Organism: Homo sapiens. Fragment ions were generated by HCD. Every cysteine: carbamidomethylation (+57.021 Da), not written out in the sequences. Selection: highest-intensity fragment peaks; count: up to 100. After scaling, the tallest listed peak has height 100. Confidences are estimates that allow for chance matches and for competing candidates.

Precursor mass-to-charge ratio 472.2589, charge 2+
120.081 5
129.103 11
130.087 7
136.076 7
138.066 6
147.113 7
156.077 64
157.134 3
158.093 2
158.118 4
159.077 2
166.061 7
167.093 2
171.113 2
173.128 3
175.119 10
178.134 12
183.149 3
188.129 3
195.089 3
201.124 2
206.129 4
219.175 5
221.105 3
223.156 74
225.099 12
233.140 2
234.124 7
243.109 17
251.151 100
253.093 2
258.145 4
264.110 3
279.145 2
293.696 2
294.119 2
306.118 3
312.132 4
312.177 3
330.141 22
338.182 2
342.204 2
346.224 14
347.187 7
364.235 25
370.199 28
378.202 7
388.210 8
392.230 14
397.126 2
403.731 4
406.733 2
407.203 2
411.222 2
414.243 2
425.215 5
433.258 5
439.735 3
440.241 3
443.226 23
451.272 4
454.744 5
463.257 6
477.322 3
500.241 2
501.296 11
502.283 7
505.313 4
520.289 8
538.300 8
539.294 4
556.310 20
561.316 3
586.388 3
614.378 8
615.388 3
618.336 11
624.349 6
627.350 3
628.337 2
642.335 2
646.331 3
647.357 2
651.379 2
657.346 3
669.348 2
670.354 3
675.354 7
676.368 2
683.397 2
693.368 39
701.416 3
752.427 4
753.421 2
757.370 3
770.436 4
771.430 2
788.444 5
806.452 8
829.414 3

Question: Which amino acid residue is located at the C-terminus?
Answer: H = histidine.

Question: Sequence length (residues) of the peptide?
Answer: The peptide has 8 residues.

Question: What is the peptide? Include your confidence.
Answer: HLHLISSH
Match probability: 0.99

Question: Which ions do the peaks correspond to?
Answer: 156.077 y1; 243.109 y2; 330.141 y3; 443.226 y4; 556.310 y5; 693.368 y6; 347.187 y6++; 806.452 y7; 403.731 y7++; 251.151 b2; 388.210 b3; 501.296 b4; 614.378 b5; 701.416 b6; 788.444 b7; 138.066 y1-H2O; 225.099 y2-H2O; 312.132 y3-H2O; 425.215 y4-H2O; 538.300 y5-H2O; 675.354 y6-H2O; 338.182 y6-H2O++; 233.140 b2-H2O; 370.199 b3-H2O; 683.397 b6-H2O; 342.204 b6-H2O++; 770.436 b7-H2O; 223.156 a2; 463.257 p-H2O++; 173.128 int. IS-CO; 201.124 int. IS; 364.235 int. LHL; 477.322 int. LHLI

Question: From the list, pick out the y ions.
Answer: y1, y2, y3, y4, y5, y6 and y7.